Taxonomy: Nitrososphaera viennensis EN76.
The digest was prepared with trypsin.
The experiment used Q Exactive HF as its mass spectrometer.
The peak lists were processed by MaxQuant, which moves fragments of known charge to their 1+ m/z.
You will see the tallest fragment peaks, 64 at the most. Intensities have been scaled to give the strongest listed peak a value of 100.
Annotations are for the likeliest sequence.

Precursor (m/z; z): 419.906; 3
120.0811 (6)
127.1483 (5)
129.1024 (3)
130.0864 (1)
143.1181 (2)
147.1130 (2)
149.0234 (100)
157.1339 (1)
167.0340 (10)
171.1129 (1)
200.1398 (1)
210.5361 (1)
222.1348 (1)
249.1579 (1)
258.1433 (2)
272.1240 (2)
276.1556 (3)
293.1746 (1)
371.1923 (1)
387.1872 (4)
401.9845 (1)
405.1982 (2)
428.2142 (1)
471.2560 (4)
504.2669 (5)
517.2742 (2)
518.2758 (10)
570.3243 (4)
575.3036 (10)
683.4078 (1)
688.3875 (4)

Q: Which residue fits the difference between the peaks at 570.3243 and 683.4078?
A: The residue matching the gap of 113.0835 is leucine or isoleucine (L/I), residue mass 113.0841.

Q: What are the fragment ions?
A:
147.1130,y_1 +K
276.1556,y_2 +E
405.1982,y_3 +E
504.2669,y_4 +V
575.3036,y_5 +A
688.3875,y_6 +L
200.1398,b_2 +AK
471.2560,b_5 +DGV
570.3243,b_6 +V
683.4078,b_7 +L
129.1024,y_1-H2O
130.0864,y_1-NH3
258.1433,y_2-H2O
387.1872,y_3-H2O
272.1240,int DGV
371.1923,int DGVV

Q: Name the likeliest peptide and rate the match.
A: {"AKDGVVLAVEEK": 0.99}

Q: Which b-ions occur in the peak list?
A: b2, b5, b6 and b7.

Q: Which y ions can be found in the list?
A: y1, y2, y3, y4, y5 and y6.